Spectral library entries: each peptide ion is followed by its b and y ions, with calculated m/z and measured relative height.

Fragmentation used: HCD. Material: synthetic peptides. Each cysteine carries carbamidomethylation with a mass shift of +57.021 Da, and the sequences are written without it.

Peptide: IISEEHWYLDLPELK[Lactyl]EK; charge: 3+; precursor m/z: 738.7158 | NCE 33
Masse 815.451 Int. 1000 y6
Masse 408.229 Int. 418 y6++
Masse 1286.605 Int. 375 b10
Masse 589.356 Int. 271 y4
Masse 147.113 Int. 262 y1
Masse 476.271 Int. 262 y3
Masse 227.175 Int. 208 b2
Masse 1043.562 Int. 202 y8
Masse 1319.709 Int. 196 y10
Masse 994.486 Int. 174 y15++
Masse 895.431 Int. 167 b7
Masse 928.535 Int. 157 y7
Masse 1058.494 Int. 152 b8
Masse 1156.646 Int. 147 y9
Masse 718.398 Int. 147 y5
Masse 314.207 Int. 144 b3
Masse 709.352 Int. 126 b6
Masse 1505.789 Int. 101 y11
Masse 276.155 Int. 98 y2
Masse 443.250 Int. 67 b4
Masse 821.927 Int. 58 y12++
Masse 1051.028 Int. 56 y16++
Masse 1171.578 Int. 56 b9
Masse 1399.689 Int. 50 b11
Masse 586.293 Int. 40 b9++

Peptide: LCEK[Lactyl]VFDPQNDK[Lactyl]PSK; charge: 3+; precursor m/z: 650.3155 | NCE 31
Masse 331.198 Int. 1000 y3
Masse 493.251 Int. 962 y8++
Masse 147.113 Int. 534 y1
Masse 985.495 Int. 495 y8
Masse 531.314 Int. 380 y4
Masse 760.384 Int. 377 y6
Masse 646.341 Int. 185 y5
Masse 1100.522 Int. 134 y9
Masse 550.765 Int. 128 y9++
Masse 234.145 Int. 120 y2
Masse 274.122 Int. 98 b2
Masse 888.442 Int. 86 y7
Masse 266.160 Int. 86 y4++
Masse 323.674 Int. 32 y5++
Masse 1061.497 Int. 22 b8
Masse 482.726 Int. 21 b7++
Masse 603.281 Int. 21 b4
Masse 444.725 Int. 14 y7++

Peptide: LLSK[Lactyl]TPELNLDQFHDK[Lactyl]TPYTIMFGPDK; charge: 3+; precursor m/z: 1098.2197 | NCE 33
Masse 416.214 Int. 1000 y4
Masse 1339.644 Int. 792 y22++
Masse 1168.571 Int. 770 y10
Masse 563.282 Int. 663 y5
Masse 694.323 Int. 606 y6
Masse 227.175 Int. 456 b2
Masse 359.193 Int. 455 y3
Masse 1226.596 Int. 243 y20++
Masse 1269.618 Int. 232 y11
Masse 1584.761 Int. 215 y13
Masse 1721.820 Int. 209 y14
Masse 1390.168 Int. 197 y23++
Masse 1469.734 Int. 172 y12
Masse 615.371 Int. 165 b5
Masse 807.407 Int. 158 y7
Masse 908.455 Int. 144 y8
Masse 1170.054 Int. 142 y19++
Masse 1056.491 Int. 126 y17++
Masse 861.414 Int. 91 y14++
Masse 1113.033 Int. 85 y18++
Masse 147.113 Int. 83 y1
Masse 314.207 Int. 82 b3
Masse 514.324 Int. 73 b4
Masse 1868.889 Int. 67 y15
Masse 262.140 Int. 67 y2
Masse 1996.947 Int. 54 y16
Masse 1291.118 Int. 50 y21++
Masse 1071.518 Int. 50 y9
Masse 1533.742 Int. 48 y25++
Masse 998.977 Int. 31 y16++
Masse 912.462 Int. 22 b15++
Masse 954.551 Int. 19 b8

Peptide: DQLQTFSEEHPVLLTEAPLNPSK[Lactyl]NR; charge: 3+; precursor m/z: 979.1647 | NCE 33
Masse 997.543 Int. 1000 y8
Masse 244.093 Int. 736 b2
Masse 673.363 Int. 453 y5
Masse 787.406 Int. 282 y6
Masse 1068.580 Int. 268 y9
Masse 1298.670 Int. 222 y11
Masse 1720.959 Int. 218 y15
Masse 357.177 Int. 174 b3
Masse 1197.622 Int. 125 y10
Masse 1411.754 Int. 101 y12
Masse 499.275 Int. 93 y8++
Masse 900.490 Int. 89 y7
Masse 1226.129 Int. 87 y21++
Masse 1524.838 Int. 70 y13
Masse 1346.701 Int. 59 y23++
Masse 1175.605 Int. 59 y20++
Masse 175.119 Int. 54 y1
Masse 1102.071 Int. 50 y19++
Masse 576.310 Int. 47 y4
Masse 1290.159 Int. 44 y22++
Masse 1215.528 Int. 38 b10
Masse 337.185 Int. 36 y5++
Masse 534.793 Int. 36 y9++
Masse 586.283 Int. 34 b5
Masse 929.513 Int. 33 y16++
Masse 289.162 Int. 30 y2
Masse 1637.817 Int. 27 b14
Masse 485.235 Int. 26 b4
Masse 489.278 Int. 26 y3
Masse 1938.944 Int. 26 b17
Masse 1623.906 Int. 17 y14
Masse 394.206 Int. 13 y6++
Masse 733.352 Int. 12 b6
Masse 1058.555 Int. 11 y18++
Masse 819.412 Int. 10 b14++